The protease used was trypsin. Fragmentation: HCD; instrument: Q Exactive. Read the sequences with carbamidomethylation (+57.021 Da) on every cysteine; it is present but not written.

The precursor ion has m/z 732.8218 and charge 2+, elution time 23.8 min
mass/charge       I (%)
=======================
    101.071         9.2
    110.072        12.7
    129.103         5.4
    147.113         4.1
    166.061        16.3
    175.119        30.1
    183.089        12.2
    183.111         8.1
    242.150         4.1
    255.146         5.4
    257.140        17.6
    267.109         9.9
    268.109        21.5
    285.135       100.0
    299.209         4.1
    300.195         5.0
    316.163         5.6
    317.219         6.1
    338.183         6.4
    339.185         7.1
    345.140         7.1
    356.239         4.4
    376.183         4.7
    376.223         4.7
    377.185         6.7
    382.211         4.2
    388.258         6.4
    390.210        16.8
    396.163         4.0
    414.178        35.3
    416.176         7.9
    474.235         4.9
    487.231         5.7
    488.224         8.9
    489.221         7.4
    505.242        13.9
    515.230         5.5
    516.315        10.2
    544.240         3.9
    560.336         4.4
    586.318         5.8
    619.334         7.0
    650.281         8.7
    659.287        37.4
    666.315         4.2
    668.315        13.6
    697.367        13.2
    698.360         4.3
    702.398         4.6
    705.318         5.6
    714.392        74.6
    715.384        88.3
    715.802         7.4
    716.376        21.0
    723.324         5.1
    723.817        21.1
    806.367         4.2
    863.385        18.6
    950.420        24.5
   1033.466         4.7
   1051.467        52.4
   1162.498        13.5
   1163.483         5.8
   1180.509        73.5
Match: FHETSGTAEDQSR (confidence 99%)
PTMs: none
Elemental formula: C59H89N19O25
Calculated monoisotopic mass: 1463.6277 Da
Mass error: +0.9 ppm
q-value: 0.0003
Protein's organism: Gallus gallus
Measured neutral mass: 1463.629 Da
Residues the ladder does not order: F1-H2, A8-E9, Q11-S12
Fragment ions: {"b2": 285.135, "y11": 1180.509, "y10": 1051.467, "b3": 414.178, "y1": 175.119, "y9": 950.420, "precursor-H2O²⁺": 723.817, "y8": 863.385, "a2": 257.140, "y3": 390.210, "y4": 505.242, "y11-H2O": 1162.498, "imm(H)": 110.072, "internal HE": 267.109, "imm(Q)": 101.071, "y12-H2O²⁺": 650.281, "y11-NH3": 1163.483, "y4-H2O": 487.231, "y6": 705.318, "b4": 515.230, "y10-H2O": 1033.466, "y7": 806.367}